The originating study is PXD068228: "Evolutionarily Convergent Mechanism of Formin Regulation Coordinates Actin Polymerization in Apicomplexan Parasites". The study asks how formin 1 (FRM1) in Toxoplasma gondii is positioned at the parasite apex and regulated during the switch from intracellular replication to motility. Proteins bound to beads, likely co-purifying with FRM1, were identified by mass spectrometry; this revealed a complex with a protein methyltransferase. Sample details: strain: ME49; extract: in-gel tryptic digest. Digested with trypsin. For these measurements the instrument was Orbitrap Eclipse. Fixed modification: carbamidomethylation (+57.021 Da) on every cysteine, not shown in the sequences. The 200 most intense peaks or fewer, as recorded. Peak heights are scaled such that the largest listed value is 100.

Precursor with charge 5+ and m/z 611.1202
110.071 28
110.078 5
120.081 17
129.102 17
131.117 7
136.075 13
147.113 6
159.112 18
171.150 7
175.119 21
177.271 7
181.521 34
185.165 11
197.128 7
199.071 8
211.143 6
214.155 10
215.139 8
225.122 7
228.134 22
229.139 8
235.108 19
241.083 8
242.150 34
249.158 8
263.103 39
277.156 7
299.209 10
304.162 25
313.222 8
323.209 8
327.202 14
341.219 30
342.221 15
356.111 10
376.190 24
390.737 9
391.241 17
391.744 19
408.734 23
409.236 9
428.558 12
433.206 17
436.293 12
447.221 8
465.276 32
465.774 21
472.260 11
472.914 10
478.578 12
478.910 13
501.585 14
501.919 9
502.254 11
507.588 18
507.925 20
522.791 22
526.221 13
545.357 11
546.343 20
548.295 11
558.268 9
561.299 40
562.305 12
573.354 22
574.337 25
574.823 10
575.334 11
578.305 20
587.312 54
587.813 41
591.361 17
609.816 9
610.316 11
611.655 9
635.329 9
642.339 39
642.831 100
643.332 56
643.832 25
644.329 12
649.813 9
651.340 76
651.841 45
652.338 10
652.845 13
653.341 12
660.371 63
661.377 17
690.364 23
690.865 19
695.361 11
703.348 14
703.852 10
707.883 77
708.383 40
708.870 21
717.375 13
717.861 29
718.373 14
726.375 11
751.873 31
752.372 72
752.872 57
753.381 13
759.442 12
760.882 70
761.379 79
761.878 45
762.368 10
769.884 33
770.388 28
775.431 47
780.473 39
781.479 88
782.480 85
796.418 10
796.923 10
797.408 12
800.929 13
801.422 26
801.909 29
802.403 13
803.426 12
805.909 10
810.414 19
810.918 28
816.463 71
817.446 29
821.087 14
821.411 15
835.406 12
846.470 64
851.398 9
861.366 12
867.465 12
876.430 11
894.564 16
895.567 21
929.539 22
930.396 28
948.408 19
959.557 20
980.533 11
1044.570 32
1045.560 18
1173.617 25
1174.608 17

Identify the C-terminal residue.
Residue: arginine (R).

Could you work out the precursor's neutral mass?
That works out to 3050.565 Da: (m/z − 1.00728) × 5.

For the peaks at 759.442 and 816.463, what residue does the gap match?
For a gap of 57.021, the match is glycine (G), with residue mass 57.021.

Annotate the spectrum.
110.071 immonium H, 175.119 y1, 214.155 a2, 225.122 b2-NH3, 242.150 b2, 304.162 y2, 313.222 a3, 323.209 b3-H2O, 341.219 b3, 342.221 b3 M+1, 408.734 y7 2+, 409.236 y7 2+ M+1, 433.206 y3, 436.293 b4-H2O, 465.276 y8 2+, 465.774 y8 2+ M+1, 472.260 y12 3+, 522.791 y9 2+, 558.268 internal PPPHE, 561.299 y4, 562.305 y4 M+1, 573.354 b5-H2O, 574.337 b5-NH3, 574.823 b10 2+, 578.305 y10-H2O 2+, 587.312 y10 2+, 587.813 y10 2+ M+1, 591.361 b5, 635.329 y17 3+, 642.339 y11-H2O 2+, 642.831 y11-NH3 2+, 643.332 y11-NH3 2+ M+1, 643.832 y11-NH3 2+ M+2, 644.329 y11-NH3 2+ M+3, 651.340 y11 2+, 651.841 y11 2+ M+1, 652.338 y11 2+ M+2, 652.845 y11 2+ M+3, 660.371 y5, 661.377 y5 M+1, 707.883 y12 2+, 708.383 y12 2+ M+1, 717.375 b13-H2O 2+, 717.861 b13-NH3 2+, 726.375 b13 2+, 759.442 y6, 760.882 b14-H2O 2+, 761.379 b14-NH3 2+, 761.878 b14-NH3 2+ M+1, 769.884 b14 2+, 770.388 b14 2+ M+1, 800.929 y14 2+, 810.414 b15-H2O 2+, 810.918 b15-NH3 2+, 816.463 y7, 821.087 y22 3+, 867.465 b16-NH3 2+, 929.539 y8, 1044.570 y9, 1173.617 y10

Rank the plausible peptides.
QLVLHPPPHESSESVLQEDLGVVKEER
How sure: 0.99
Probable co-eluting peptide: DFLAGGISAGVSK [z=2] - 147.113 y1, 263.103 b2, 376.190 b3, 775.431 y9, 846.470 y10, 959.557 y11